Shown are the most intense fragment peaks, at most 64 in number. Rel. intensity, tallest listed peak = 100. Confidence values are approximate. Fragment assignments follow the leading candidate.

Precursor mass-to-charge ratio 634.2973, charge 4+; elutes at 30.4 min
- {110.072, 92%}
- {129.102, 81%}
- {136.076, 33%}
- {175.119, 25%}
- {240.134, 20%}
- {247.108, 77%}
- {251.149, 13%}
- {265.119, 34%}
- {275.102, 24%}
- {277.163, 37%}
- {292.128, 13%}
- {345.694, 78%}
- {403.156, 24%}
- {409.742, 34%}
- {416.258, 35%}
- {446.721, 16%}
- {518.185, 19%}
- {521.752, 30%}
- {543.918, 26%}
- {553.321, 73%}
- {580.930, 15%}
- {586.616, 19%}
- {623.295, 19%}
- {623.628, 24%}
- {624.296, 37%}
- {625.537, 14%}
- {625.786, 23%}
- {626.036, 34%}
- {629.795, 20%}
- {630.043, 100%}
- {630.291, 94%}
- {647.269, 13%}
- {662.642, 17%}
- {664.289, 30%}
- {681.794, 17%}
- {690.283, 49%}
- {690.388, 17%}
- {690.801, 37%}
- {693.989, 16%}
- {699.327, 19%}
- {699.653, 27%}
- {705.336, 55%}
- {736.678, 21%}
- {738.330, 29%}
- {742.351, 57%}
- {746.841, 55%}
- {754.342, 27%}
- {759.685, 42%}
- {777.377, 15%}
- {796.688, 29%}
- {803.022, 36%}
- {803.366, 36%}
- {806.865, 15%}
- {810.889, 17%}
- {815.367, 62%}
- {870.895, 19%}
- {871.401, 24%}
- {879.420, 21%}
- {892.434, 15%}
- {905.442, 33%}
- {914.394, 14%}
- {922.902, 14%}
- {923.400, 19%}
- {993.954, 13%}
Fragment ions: 110.07 [immonium H]; 136.08 [immonium Y]; 175.12 [y(1)]; 240.13 [b(2)-H2O]; 251.15 [internal HL]; 277.16 [y(4)++]; 292.13 [internal YQ]; 345.69 [y(5)++]; 416.26 [y(3)]; 446.72 [y(7)++]; 521.75 [b(8)++]; 543.92 [y(13)+++]; 553.32 [y(4)]; 624.30 [y(15)+++]; 629.80 [prec-H2O++++]; 630.04 [prec-NH3++++]; 630.29 [prec-NH3++++ 13C]; 647.27 [b(5)-NH3]; 662.64 [y(16)+++]; 664.29 [b(5)]; 681.79 [y(11)-NH3++]; 690.39 [y(5)]; 705.34 [y(17)+++]; 738.33 [y(12)-NH3++]; 746.84 [y(12)++]; 759.69 [y(18)+++]; 777.38 [b(6)]; 806.87 [y(13)-NH3++]; 815.37 [y(13)++]; 870.90 [y(14)-NH3++]; 871.40 [y(14)-NH3++ 13C]; 892.43 [y(7)]; 905.44 [b(7)]; 914.39 [b(15)-NH3++]; 922.90 [b(15)++]; 923.40 [b(15)++ 13C]
Sequence: KEYQDLQHLDNEESDHHQLR
Estimated confidence: very high, 99%
Formula: C106H160N34O39 | Calculated mass: 2533.1582 Da | Backbone bonds with an ion: 12 of 19 | From protein: Asialoglycoprotein receptor 1 (ASGR1, P07306) | Organism: Homo sapiens | Stretches of unproven order: K1-E2, L9-E13, S14-D15, Q18-L19

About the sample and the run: This one is from Homo sapiens. Fragmentation: HCD.